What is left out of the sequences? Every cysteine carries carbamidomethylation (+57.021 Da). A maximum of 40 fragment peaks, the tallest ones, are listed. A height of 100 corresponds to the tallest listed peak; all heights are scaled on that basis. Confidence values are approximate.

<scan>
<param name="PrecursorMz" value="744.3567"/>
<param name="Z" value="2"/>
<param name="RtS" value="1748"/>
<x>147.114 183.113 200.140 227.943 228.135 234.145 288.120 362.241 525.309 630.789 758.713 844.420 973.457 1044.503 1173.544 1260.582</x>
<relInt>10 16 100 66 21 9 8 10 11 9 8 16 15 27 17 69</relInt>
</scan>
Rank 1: NISEAEEW[Trp->Kynurenin]YKSK, probability 85%
Chemical formula: C65H98N16O24
Error: +3.3 ppm
Share of listed intensity explained: 78%
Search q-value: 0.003
Neutral mass: 1486.699 Da
Labelled peaks: 147.114 y1, 200.140 a2, 228.135 b2, 234.145 y2, 288.120 int(SEA), 362.241 y3, 525.309 y4, 630.789 y10++, 844.420 y6, 973.457 y7, 1044.503 y8, 1173.544 y9, 1260.582 y10

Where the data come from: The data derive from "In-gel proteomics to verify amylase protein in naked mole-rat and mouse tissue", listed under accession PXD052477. The study covers Mus musculus and Heterocephalus glaber. Sample details: extract: in-gel tryptic digest. The digesting enzyme was trypsin. Run on Orbitrap Exploris 480, fragmented with HCD.